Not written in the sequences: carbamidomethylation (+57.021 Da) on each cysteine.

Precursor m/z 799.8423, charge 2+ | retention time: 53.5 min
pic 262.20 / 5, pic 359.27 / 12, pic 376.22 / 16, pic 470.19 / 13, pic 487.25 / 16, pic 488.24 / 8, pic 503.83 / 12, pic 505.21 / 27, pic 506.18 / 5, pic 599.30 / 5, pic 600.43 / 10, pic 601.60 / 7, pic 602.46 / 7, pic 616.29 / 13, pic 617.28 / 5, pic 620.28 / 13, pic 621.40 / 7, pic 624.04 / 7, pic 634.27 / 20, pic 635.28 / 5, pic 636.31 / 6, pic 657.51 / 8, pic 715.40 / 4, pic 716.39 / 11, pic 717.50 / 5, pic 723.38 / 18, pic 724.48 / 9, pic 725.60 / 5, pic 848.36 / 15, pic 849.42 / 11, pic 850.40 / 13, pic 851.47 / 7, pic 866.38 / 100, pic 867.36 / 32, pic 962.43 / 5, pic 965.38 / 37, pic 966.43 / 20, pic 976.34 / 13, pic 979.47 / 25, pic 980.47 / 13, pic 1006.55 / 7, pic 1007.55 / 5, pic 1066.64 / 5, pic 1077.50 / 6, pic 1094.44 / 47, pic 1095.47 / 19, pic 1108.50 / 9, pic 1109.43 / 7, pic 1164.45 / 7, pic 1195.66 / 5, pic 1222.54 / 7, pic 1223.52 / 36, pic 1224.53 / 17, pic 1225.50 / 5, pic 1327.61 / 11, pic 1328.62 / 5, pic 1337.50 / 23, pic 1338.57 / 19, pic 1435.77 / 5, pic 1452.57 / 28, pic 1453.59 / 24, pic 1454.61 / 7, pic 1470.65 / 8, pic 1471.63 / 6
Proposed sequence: DRYGQMDVEENDK (prob. 99%)
Theoretical neutral mass: 1597.6678 Da; Mass error: +1.4 ppm; Backbone bonds with an ion: 10 of 12; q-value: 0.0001; Source protein: Inosine-5'-monophosphate dehydrogenase (guaB, Q6MLD1); Organism: Bdellovibrio bacteriovorus
Fragment assignments:
262.20  y2
376.22  y3
487.25  y4-H2O
505.21  y4
506.18  y4 M+1
616.29  y5-H2O
620.28  b5
621.40  b5 M+1
634.27  y5
635.28  y5 M+1
715.40  y6-H2O
716.39  y6-NH3
717.50  y6-NH3 M+1
848.36  y7
866.38  b7
867.36  b7 M+1
962.43  y8-NH3
965.38  b8
966.43  b8 M+1
979.47  y8
980.47  y8 M+1
1077.50  b9-NH3
1094.44  b9
1095.47  b9 M+1
1164.45  y10
1223.52  b10
1224.53  b10 M+1
1327.61  y11
1328.62  y11 M+1
1337.50  b11
1338.57  b11 M+1
1452.57  b12
1453.59  b12 M+1

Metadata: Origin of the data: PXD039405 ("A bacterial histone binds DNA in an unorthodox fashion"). Recorded for this sample: organism: Bdellovibrio bacteriovorus; material: cells; extract: sucrose gradient top fraction (soluble cytosolic proteins); method: LTQ Orbitrap Velos, CID, 120 min stepped gradient. Proteolytic enzyme: trypsin. Fragmented using CID. Fragment tolerance: 0.5 m/z.